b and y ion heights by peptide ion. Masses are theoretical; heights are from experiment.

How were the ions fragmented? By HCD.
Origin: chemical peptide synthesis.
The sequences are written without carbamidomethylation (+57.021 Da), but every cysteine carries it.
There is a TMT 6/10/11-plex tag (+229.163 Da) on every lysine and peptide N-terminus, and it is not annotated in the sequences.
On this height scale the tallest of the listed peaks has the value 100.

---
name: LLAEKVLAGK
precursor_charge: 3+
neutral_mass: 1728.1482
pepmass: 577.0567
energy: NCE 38
m_z: [1112.7444,1073.7446,1013.6760,716.4868,693.9579,677.4471,656.4180,648.9364,637.4158,617.4184,613.4178,601.8973,556.8758,537.3760,527.3754,507.3416,504.3343,456.3383,433.2972,376.2757,343.2543]
y: [5,3,4,40,100,10,35,42,75,82,83,30,84,54,26,75,94,45,64,17,84]
assignment: ["b6+","y6+","b5+","y5+","y9++","b9++","b4+","b8++","y8++","y4+","b7++","y7++","b6++","y6++","b3+","b5++","y3+","b2+","y2+","y1+","b1+"]

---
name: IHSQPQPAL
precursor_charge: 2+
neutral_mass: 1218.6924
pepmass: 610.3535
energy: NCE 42
m_z: [920.5151,792.4565,695.4038,567.3452,525.3031,509.2876,480.3132,460.7612,396.7319,348.2055,343.2543,300.1918,203.1390,132.1019]
y: [11,7,100,72,1,2,88,13,16,69,73,71,26,5]
assignment: ["b6+","b5+","b4+","b3+","y5+","b7++","b2+","b6++","b5++","b4++","b1+","y3+","y2+","y1+"]

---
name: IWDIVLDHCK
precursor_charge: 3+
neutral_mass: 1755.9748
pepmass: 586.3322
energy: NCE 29
m_z: [1084.6240,969.5970,901.4763,856.5130,788.3922,757.4446,707.8712,691.3604,673.3653,644.3605,611.3451,557.3181,536.3064,500.7760,451.2418,394.6998,376.2757,343.2543,337.1863]
y: [68,20,23,60,36,67,15,15,48,67,33,58,97,13,40,40,41,5,100]
assignment: ["b7+","b6+","y5+","b5+","y4+","b4+","y9++","b9++","y3+","b3+","b8++","y7++","y2+","y6++","y5++","y4++","y1+","b1+","y3++"]

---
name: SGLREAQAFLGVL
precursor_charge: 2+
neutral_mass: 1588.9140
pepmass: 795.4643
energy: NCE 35
m_z: [1359.7582,1302.7367,1273.7263,1189.6527,1042.5842,971.5472,772.4515,729.9169,680.3828,651.8720,595.3300,521.7958,487.3078,486.2772,422.2479,374.2237,317.2022,288.1918,231.1703,132.1019]
y: [8,4,2,9,6,2,3,23,100,37,50,25,2,8,2,1,3,1,6,4]
assignment: ["b11+","b10+","y12+","b9+","b8+","b7+","b5+","b12++","b11++","b10++","b9++","b8++","b3+","b7++","b6++","b2+","b1+","y3+","y2+","y1+"]

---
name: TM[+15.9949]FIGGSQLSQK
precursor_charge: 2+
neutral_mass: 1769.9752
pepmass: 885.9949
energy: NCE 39
m_z: [1293.7365,1146.6680,1067.5393,1033.5840,976.5625,939.4807,919.5410,852.4487,832.5090,795.4272,738.4058,704.4504,625.3217,591.3663,517.2956,504.3343,478.2533,376.2757,331.2179]
y: [12,19,5,72,21,3,13,4,25,6,13,37,27,100,3,53,24,99,86]
assignment: ["y10+","y9+","b8+","y8+","y7+","b7+","y6+","b6+","y5+","b5+","b4+","y4+","b3+","y3+","y8++","y2+","b2+","y1+","b1+"]

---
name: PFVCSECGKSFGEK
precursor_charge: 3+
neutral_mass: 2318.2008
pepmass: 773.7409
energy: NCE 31
m_z: [996.9998,972.4734,949.4651,923.4656,907.9521,879.4414,873.9314,805.9072,796.4402,793.9161,762.3912,750.4001,733.3904,709.4082,685.8788,605.8635,577.3527,573.3598,562.3398,505.3183,474.2914,376.2757]
y: [31,48,30,48,15,35,98,35,46,31,72,35,28,35,59,20,13,65,43,11,41,100]
assignment: ["y13++","b13++","b6+","y12++","b12++","b11++","y11++","b10++","y5+","y10++","b9++","y9++","b4+","y4+","y8++","y7++","y6++","b3+","y3+","y2+","b2+","y1+"]

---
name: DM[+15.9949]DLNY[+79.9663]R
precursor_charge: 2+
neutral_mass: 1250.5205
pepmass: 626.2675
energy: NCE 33
m_z: [1077.4161,907.3380,834.3865,760.3026,720.3436,645.2756,607.2595,532.1915,492.2325,418.1486,345.1971,175.1190]
y: [10,12,15,12,13,100,53,7,5,7,53,42]
assignment: ["b6+","y6+","b5+","y5+","b4+","y4+","b3+","y3+","b2+","y2+","b1+","y1+"]

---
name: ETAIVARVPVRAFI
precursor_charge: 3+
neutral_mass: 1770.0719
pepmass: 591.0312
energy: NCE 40
m_z: [814.4872,801.4981,743.4501,706.9404,702.4297,656.4166,644.3817,633.3926,605.3770,583.8584,564.3560,535.3320,531.2976,514.8218,506.3085,485.7978,479.3033,460.2605,359.2128,351.7185,279.1703,132.1019]
y: [11,26,34,21,74,5,100,24,8,3,3,26,87,5,5,47,3,21,18,8,16,16]
assignment: ["b6+","y7+","b5+","y13++","y6+","y12++","b4+","b10++","y5+","b9++","y10++","b8++","b3+","y9++","y4+","b7++","y8++","b2+","b1+","y6++","y2+","y1+"]

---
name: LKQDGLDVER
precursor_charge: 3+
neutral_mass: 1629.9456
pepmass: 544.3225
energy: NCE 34
m_z: [728.9242,688.3624,664.4030,644.8566,614.8687,557.3552,518.2569,500.8132,472.3025,414.7890,403.2299,350.7597,343.2543,304.1616,175.1190]
y: [25,30,12,10,100,10,2,10,83,5,62,8,8,2,67]
assignment: ["b9++","y6+","b8++","y9++","b7++","b6++","y4+","b5++","b4++","b3++","y3+","b2++","b1+","y2+","y1+"]

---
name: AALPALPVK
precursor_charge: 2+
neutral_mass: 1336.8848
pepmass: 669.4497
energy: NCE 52
m_z: [685.4810,653.4184,582.3813,572.3969,485.3285,475.3441,376.2757,372.2444,343.2441,301.2073]
y: [2,6,4,19,38,7,32,97,2,100]
assignment: ["y4+","b5+","b4+","y3+","b3+","y2+","y1+","b2+","y4++","b1+"]

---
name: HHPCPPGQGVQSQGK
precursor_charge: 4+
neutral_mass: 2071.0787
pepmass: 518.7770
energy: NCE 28
m_z: [776.4464,761.3715,712.8564,656.3646,648.8271,648.3878,599.2928,570.7822,566.2773,561.3558,506.7529,504.5840,504.2880,433.2972,429.7157,399.8643,388.7268,381.1894,380.8572,376.2757,367.2291,324.6975,281.1815]
y: [12,13,16,3,46,42,100,15,3,21,15,5,19,73,4,20,4,15,7,8,4,4,4]
assignment: ["y5+","b4+","b11++","y11++","b10++","y4+","b9++","b8++","b14+++","y3+","b7++","b12+++","b2+","y2+","b5++","b9+++","y5++","b4++","b8+++","y1+","b1+","y4++","y3++"]

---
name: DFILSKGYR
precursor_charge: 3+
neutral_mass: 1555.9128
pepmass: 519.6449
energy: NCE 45
m_z: [1065.6617,952.5778,839.4937,805.4657,752.4617,718.4337,610.3762,606.8687,605.3496,581.8654,533.3345,492.2656,476.7925,395.2037,376.7345,345.1971,338.1823,175.1190]
y: [5,13,9,10,3,22,7,17,58,8,6,100,6,12,3,89,4,59]
assignment: ["y7+","y6+","y5+","b5+","y4+","b4+","b7++","y8++","b3+","b6++","y7++","b2+","y6++","y3+","y4++","b1+","y2+","y1+"]

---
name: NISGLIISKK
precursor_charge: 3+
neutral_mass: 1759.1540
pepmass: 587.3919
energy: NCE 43
m_z: [1303.8713,1216.8394,1046.7338,940.6029,933.6497,827.5188,820.5657,733.5336,714.4348,708.9813,692.9500,652.4393,608.9233,601.3507,580.4125,544.3292,523.8705,467.3285,457.2972,410.7865,376.2757,367.2704,344.2131]
y: [6,5,11,10,19,32,27,11,58,14,3,26,11,44,5,20,11,19,32,15,72,3,100]
assignment: ["y8+","y7+","y5+","b7+","y4+","b6+","y3+","y2+","b5+","y9++","b9++","y8++","y7++","b4+","y6++","b3+","y5++","y4++","b2+","y3++","y1+","y2++","b1+"]